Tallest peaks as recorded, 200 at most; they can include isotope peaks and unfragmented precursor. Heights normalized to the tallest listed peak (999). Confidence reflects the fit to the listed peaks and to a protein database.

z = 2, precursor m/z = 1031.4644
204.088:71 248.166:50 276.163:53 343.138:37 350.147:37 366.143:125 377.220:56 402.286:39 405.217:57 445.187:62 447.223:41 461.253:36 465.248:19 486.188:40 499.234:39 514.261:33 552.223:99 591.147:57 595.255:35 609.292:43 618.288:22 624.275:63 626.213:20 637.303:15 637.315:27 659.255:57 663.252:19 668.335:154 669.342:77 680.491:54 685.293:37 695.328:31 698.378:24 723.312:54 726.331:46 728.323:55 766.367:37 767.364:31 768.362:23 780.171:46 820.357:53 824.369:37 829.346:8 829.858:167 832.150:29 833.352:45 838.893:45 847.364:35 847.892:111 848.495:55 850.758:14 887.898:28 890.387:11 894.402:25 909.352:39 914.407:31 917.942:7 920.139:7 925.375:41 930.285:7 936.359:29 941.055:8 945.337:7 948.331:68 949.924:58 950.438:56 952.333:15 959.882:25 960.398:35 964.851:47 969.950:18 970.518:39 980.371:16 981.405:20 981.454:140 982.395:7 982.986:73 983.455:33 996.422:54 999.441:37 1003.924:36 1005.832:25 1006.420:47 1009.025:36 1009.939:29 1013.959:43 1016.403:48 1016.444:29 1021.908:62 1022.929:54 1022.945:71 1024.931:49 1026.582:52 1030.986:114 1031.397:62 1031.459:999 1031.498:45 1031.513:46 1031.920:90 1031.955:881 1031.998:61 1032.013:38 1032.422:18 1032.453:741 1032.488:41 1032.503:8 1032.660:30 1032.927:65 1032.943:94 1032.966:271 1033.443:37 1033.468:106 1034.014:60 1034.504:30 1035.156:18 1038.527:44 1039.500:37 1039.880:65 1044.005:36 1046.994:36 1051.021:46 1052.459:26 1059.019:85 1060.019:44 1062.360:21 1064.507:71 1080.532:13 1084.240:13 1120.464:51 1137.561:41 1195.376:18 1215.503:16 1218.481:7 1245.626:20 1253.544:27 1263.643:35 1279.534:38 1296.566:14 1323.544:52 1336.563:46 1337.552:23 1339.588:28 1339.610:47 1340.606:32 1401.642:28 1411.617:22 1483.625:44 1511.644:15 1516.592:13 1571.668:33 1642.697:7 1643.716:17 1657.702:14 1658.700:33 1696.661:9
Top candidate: FSGISGC(+71.04)SDGVSQEGSASSTK
Assignment confidence: 90%
Other possibilities: none
Modifications: propionamide on C7; Molecular formula: C82H132N24O36S; Calculated monoisotopic mass: 2060.8957 Da; Precursor mass error: +9.0 ppm; Share of listed intensity explained: 20%; Backbone bonds with an ion: 9 of 20; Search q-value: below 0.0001; Source protein: Rapamycin-insensitive companion of mTOR (RICTOR, Q6R327); Protein positions: 1570-1590; Protein's organism: Homo sapiens; Order taken from the database: F1-S2, G3-I4, S5-C7, S8-D9, G15-K21
Matched peaks: p++ (1031.459), y(10) (981.454), p-NH3++ (1022.945), b(4) (405.217), a(4) (377.220), b(7) (723.312), y(17)-H2O++ (820.357), b(9) (925.375), y(12) (1137.561), b(13)-NH3 (1279.534), y(8) (766.367), y(8) 13C (767.364), y(19)++ (914.407), y(14) (1339.588), y(7) (637.315), y(9) (894.402), y(8) 13C2 (768.362), b(13) (1296.566), y(17) (1657.702), y(11) (1080.532), y(17)++ (829.346), b(10) (982.395)

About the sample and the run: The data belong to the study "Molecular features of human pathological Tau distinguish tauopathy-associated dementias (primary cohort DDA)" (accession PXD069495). Organism of origin: Homo sapiens. The sample: material: cerebral cortex; clinical group: chronic traumatic encephalopathy; extract: sarkosyl-insoluble fraction. Proteins were cut into peptides with trypsin. MS/MS acquired on timsTOF Pro.